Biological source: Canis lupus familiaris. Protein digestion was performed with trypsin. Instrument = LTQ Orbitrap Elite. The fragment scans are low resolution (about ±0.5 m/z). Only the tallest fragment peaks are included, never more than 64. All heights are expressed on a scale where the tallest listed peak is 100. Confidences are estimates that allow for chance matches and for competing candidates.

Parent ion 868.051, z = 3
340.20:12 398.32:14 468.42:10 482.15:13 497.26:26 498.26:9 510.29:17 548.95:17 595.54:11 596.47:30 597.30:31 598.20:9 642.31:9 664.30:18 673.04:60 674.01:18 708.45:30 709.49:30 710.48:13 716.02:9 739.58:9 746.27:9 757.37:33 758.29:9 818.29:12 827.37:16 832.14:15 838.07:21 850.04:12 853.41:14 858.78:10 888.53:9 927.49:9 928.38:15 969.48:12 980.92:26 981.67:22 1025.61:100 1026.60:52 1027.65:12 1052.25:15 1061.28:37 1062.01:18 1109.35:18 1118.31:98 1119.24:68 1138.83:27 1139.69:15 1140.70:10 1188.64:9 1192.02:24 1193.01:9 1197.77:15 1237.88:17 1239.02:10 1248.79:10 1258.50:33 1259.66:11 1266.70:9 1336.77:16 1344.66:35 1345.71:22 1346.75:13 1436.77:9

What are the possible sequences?
(cam)-YFNC(cam)GQTC(cam)VAPDYVLC(cam)SPHTR
Match confidence: 0.90
Also possible: none in contention

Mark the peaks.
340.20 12 a2
398.32 14 unknown
468.42 10 unknown
482.15 13 b3
497.26 26 unknown
498.26 9 unknown
510.29 17 y4
548.95 17 unknown
595.54 11 unknown
596.47 30 unknown
597.30 31 y5
598.20 9 y5 M+1
642.31 9 b4
664.30 18 unknown
673.04 60 y11^2+
674.01 18 unknown
708.45 30 y12^2+
709.49 30 unknown
710.48 13 unknown
716.02 9 unknown
739.58 9 unknown
746.27 9 unknown
757.37 33 y6
758.29 9 y6 M+1
818.29 12 unknown
827.37 16 b6
832.14 15 unknown
838.07 21 y14^2+
850.04 12 unknown
853.41 14 y7-NH3
858.78 10 unknown
888.53 9 y15^2+
927.49 9 unknown
928.38 15 b7
969.48 12 y8
980.92 26 y17^2+
981.67 22 unknown
1025.61 100 unknown
1026.60 52 unknown
1027.65 12 unknown
1052.25 15 unknown
1061.28 37 y18^2+
1062.01 18 unknown
1109.35 18 unknown
1118.31 98 y19^2+
1119.24 68 unknown
1138.83 27 unknown
1139.69 15 unknown
1140.70 10 unknown
1188.64 9 unknown
1192.02 24 y20^2+
1193.01 9 unknown
1197.77 15 unknown
1237.88 17 unknown
1239.02 10 unknown
1248.79 10 unknown
1258.50 33 b10
1259.66 11 b10 M+1
1266.70 9 unknown
1336.77 16 unknown
1344.66 35 y11
1345.71 22 y11 M+1
1346.75 13 unknown
1436.77 9 unknown

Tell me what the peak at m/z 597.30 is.
For m/z 597.30, the assignment is y5: the last 5 residues (SPHTR), charge 1+.

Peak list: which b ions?
b3, b4, b6, b7 and b10.

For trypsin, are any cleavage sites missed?
It has none.